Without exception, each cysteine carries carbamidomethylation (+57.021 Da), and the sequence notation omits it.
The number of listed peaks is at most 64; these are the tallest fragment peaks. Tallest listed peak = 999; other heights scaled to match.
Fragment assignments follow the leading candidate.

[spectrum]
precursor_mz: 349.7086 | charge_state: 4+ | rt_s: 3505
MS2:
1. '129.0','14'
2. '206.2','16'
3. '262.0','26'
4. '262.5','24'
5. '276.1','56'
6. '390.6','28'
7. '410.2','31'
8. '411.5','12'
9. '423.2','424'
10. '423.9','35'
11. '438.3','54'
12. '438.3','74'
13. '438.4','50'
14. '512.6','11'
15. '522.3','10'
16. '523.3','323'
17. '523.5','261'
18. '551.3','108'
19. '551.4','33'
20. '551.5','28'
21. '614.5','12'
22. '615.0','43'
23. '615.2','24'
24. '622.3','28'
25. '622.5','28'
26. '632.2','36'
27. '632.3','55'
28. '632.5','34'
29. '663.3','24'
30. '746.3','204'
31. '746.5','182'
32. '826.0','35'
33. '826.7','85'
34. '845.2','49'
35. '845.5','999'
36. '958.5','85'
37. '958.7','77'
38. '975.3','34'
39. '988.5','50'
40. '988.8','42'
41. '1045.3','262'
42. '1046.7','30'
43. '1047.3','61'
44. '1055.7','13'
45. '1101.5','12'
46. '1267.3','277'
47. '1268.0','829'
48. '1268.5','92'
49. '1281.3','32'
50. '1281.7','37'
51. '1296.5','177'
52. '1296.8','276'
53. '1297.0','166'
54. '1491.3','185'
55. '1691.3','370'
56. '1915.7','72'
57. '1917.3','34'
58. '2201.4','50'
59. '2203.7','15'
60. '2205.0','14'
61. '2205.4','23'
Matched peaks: 522.3 = y4, 746.3 = y6 +SH, 845.5 = y7 +V, 423.2 = y7++, 958.5 = y8 +L, 1055.7 = y9 +P, 390.6 = y10+++ +L, 1296.8 = y11 +K, 438.3 = b4, 551.3 = b5 +L, 988.5 = b9, 632.3 = b6-H2O, 523.3 = a5
Best hit: VKLPLVSHNNFK
Certainty: confident
Competing matches: none close
Formula: C65H106N18O16 | Precursor error: +1.3 ppm | Intensity explained: 39% | Bonds covered: 8 of 11 | Protein: Prolipoprotein (TS59_0850, A0AAE2EIC8) | Neutral mass: 1394.805 Da | Stretches of unproven order: S7-H8, N10-K12

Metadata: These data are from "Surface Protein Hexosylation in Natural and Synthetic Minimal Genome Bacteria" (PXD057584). Organisms in this study: Mycoplasmoides genitalium G37 and Mycoplasma mycoides subsp. capri str. GM12. Conditions of this sample: strain: JCVI-Syn3A; material: membrane-enriched cell fraction; genotype: synthetic minimal genome; medium: SP4 medium with 3 mg/mL maltose; time: stationary phase; extract: trypsin/Lys-C digest, C18 cleanup. The digesting enzyme was trypsin. MS instrument: LTQ Orbitrap Velos Pro. Fragment tolerance: 0.5 m/z.